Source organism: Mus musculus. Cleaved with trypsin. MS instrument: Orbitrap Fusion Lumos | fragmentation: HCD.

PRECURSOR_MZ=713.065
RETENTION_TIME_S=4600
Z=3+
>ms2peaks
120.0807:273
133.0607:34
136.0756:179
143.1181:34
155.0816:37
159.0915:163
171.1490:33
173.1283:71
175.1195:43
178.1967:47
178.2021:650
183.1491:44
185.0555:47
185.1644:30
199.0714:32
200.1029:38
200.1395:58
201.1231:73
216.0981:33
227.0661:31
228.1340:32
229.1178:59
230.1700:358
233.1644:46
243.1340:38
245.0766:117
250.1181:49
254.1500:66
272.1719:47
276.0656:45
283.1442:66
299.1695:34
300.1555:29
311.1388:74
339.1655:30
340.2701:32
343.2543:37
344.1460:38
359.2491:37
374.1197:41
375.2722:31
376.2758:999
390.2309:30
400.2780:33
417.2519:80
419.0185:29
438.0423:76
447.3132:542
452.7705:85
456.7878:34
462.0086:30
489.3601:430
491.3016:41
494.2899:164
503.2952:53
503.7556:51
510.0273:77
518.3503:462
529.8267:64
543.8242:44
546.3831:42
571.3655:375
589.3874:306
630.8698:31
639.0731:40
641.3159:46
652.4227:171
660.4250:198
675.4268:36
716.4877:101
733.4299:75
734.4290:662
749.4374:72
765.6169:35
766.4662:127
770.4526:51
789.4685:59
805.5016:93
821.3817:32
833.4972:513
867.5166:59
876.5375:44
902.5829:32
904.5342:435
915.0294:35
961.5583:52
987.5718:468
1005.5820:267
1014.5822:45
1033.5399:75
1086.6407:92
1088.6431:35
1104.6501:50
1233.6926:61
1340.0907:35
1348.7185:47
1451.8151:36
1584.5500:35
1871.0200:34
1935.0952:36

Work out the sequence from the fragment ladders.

Precursor record: m/z 713.065 | charge 3+ | neutral mass 2136.173 Da.

From the C-terminus, the y series, with water plus one proton (19.018) as its origin:
y1 376.2758: +357.2580 = K(+229.16)
y2 447.3132: +71.0374 = A
y3 518.3503: +71.0371 = A
y4 589.3874: +71.0371 = A
y5 660.4250: +71.0376 = A
y6 789.4685: +129.0435 = E
y8 1033.5399: +244.0714 = tentatively D + E, or M(+15.99) + P, order unknown
Gap from the last y ion to MH+: 1103.64 = unidentified residues

We read the b series from the N-terminus, starting from a proton (1.007):
b1 343.2543: +342.2470 = L/I with the terminal +229.16
b3 571.3655: +228.1112 = tentatively D + L/I, or E + V, or M + P, order unknown
b4 734.4290: +163.0635 = Y
b5 833.4972: +99.0682 = V
b6 904.5342: +71.0370 = A
b7 1005.5820: +101.0478 = T
b8 1104.6501: +99.0681 = V
b9 1233.6926: +129.0425 = E
b10 1348.7185: +115.0259 = D

Reading, N- to C-terminus: [TMT6plex]-L<228.1112>YVATVEDEAAAAK[TMT6plex] (unresolved stretches are given as masses). Leu and Ile weigh the same, so both are written L.

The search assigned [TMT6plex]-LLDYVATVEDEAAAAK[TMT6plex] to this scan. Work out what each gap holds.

- LD: calculated 228.111, observed 228.1112
Calculated mass 2136.172 Da; observed 2136.173 Da.

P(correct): 0.99
Peaks accounted for:
136.0756: imm(Y)
173.1283: int TV-CO
201.1231: int TV
227.0661: int ED-H2O
229.1178: int LD
230.1700: whole tag
245.0766: int ED
343.2543: b1
344.1460: int VED
359.2491: y1-NH3
374.1197: int EDE
376.2758: y1
447.3132: y2
518.3503: y3
571.3655: b3
589.3874: y4
660.4250: y5
734.4290: b4
789.4685: y6
805.5016: a5
833.4972: b5
876.5375: a6
904.5342: b6
987.5718: b7-H2O
1005.5820: b7
1033.5399: y8
1086.6407: b8-H2O
1104.6501: b8
1233.6926: b9
1348.7185: b10